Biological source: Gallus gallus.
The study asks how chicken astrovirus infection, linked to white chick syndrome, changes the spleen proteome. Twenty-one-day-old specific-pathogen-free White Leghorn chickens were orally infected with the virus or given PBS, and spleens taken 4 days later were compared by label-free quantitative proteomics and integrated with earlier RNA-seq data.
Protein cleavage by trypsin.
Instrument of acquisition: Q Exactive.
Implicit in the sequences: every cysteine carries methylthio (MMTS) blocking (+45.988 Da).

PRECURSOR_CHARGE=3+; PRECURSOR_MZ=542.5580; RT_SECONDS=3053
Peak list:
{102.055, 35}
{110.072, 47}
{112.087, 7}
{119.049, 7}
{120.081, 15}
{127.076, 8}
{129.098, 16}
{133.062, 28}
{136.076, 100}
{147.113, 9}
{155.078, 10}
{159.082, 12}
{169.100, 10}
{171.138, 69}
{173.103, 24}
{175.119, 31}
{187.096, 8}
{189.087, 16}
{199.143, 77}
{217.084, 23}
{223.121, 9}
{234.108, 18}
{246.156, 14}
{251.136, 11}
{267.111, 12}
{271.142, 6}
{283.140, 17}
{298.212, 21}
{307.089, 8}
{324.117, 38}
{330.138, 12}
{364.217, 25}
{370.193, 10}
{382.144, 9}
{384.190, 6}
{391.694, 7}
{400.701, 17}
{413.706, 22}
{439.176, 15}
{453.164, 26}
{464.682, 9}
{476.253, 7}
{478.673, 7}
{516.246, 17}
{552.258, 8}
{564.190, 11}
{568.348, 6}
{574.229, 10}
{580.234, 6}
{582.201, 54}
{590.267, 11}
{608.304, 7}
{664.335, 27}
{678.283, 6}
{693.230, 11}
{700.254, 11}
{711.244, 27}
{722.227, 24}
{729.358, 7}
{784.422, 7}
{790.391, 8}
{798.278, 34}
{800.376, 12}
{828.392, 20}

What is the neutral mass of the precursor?
Neutral mass = 3 × (m/z − 1.00728) = 1624.652 Da.

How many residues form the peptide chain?
Number of residues: 13.

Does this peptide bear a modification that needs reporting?
The answer is no.

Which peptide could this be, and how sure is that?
{"IIHEDGYSEEECR": "99%"}

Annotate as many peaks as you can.
175.12: y1 | 324.12: y2 | 453.16: y3 | 582.20: y4 | 711.24: y5 | 798.28: y6 | 700.25: y11(2+) | 608.30: b5 | 828.39: b7 | 307.09: y2-17 | 564.19: y4-18 | 693.23: y5-18 | 102.06: Imm-E | 110.07: Imm-H | 112.09: Imm-R-17 | 136.08: Imm-Y